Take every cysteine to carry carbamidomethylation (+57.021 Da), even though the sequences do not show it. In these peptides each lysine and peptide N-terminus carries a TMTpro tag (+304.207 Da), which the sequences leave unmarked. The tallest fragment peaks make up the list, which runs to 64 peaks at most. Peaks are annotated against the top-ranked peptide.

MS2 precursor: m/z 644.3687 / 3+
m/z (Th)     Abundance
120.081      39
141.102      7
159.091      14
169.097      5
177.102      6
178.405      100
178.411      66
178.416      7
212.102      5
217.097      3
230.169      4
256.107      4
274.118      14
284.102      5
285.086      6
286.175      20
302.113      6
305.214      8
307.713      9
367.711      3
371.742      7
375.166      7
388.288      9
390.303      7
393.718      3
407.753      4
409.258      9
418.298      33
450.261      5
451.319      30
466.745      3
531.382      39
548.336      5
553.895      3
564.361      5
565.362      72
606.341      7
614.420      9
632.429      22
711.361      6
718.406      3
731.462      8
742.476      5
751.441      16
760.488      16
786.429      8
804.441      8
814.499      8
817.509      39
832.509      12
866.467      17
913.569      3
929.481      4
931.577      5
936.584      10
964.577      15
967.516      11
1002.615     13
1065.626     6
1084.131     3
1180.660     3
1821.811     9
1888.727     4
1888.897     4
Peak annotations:
120.081 imm. F
159.091 imm. W
274.118 N(deam)W-CO internal
302.113 N(deam)W internal
305.214 tag ion
367.711 y3-NH3^2
390.303 a1
418.298 b1
451.319 y1
531.382 b2
548.336 y2-NH3
565.362 y2
614.420 b3-H2O
632.429 b3
742.476 b4-H2O
751.441 y3
760.488 b4
817.509 b5
866.467 y4
936.584 a6
964.577 b6
967.516 y5
1065.626 b7
1180.660 b8
Top candidate: LLTQGFTN(deam)WNK
Assignment confidence: very high, 99%
Modified residues: deamidation on N8 | Chemical formula: C77[13C]14H141N17[15N]4O24 | Calculated mass: 1930.0809 Da | Mass error: +1.7 ppm | Bonds covered: 10 of 10 | Precursor neutral mass: 1930.084 Da

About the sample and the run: Sample origin: Homo sapiens. The proteins were cleaved with trypsin. Run on Orbitrap Fusion Lumos, fragmented with HCD.